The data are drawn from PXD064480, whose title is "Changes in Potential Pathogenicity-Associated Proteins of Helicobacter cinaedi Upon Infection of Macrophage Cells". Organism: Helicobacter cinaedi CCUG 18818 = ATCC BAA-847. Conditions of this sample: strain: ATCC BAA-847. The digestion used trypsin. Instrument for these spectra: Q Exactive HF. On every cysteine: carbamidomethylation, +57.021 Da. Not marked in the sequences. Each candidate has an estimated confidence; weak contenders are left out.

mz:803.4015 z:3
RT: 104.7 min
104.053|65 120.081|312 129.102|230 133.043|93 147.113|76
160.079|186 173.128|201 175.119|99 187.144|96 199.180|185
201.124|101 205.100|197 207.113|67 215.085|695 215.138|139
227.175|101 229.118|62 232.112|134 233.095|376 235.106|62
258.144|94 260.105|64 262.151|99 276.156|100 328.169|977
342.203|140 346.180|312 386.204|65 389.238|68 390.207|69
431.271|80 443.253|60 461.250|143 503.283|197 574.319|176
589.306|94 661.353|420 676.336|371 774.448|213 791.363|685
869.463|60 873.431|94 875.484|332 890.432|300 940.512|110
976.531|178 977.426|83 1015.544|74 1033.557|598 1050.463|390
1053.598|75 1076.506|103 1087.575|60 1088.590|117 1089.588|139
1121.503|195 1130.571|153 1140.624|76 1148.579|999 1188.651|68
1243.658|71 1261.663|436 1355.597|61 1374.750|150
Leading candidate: VKIDLQGDALSFACVDSQAQSR, 99%
Mods: only the fixed ones | Chemical formula: C101H166N30O36S | Monoisotopic mass: 2407.1802 Da | Precursor mass error: +1.0 ppm | Intensity explained: 26% | Observed mass: 2407.183 Da | Order taken from the database: V1-D8
What each peak is: {"y1": 175.119, "y2": 262.151, "y3": 390.207, "y4": 461.250, "y5": 589.306, "y6": 676.336, "y7": 791.363, "y8": 890.432, "y9": 1050.463, "y10": 1121.503, "y12": 1355.597, "b8": 869.463, "b9": 940.512, "b10": 1053.598, "b11": 1140.624, "internal IDL": 342.203, "Imm-F": 120.081, "Imm-C(cam)": 133.043}